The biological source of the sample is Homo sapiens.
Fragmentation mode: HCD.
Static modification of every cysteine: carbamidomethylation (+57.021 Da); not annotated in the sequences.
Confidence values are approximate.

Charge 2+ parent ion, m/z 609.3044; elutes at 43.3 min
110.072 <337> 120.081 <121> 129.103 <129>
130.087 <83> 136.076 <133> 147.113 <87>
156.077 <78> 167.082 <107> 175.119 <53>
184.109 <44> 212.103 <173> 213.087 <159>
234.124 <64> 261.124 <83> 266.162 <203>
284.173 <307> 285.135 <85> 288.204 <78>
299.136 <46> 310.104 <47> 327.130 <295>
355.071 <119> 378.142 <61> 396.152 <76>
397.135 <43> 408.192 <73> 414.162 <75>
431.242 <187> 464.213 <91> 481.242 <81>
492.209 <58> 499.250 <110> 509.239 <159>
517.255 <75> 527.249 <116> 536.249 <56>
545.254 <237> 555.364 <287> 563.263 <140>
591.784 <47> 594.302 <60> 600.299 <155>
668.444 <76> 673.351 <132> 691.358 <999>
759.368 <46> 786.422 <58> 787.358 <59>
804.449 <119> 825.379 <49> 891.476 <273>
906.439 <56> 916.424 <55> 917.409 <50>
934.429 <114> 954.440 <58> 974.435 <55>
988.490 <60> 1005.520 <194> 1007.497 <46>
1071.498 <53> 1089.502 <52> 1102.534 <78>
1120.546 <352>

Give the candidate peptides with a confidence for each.
#1 PN(+0.98)NSLPYFHK (prob. 0.98)

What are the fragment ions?
mz,ion
147.11,y_1
284.17,y_2
431.24,y_3
594.30,y_4
691.36,y_5
804.45,y_6
891.48,y_7
1005.52,y_8
1120.55,y_9
213.09,b_2
327.13,b_3
414.16,b_4
527.25,b_5
787.36,b_7
934.43,b_8
1071.50,b_9
536.25,b_9²⁺
129.10,y_1-H2O
130.09,y_1-NH3
266.16,y_2-H2O
988.49,y_8-NH3
1102.53,y_9-H2O
310.10,b_3-NH3
396.15,b_4-H2O
397.14,b_4-NH3
509.24,b_5-H2O
916.42,b_8-H2O
917.41,b_8-NH3
299.14,a_3
499.25,a_5
759.37,a_7
906.44,a_8
600.30,precursor-H2O²⁺
261.12,internal-PY
285.14,internal-FH
408.19,internal-PYF
545.25,internal-PYFH
110.07,immonium H
120.08,immonium F
136.08,immonium Y

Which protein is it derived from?
Signal peptide peptidase-like 2B (SPPL2B, Q8TCT7), residues 282 to 291.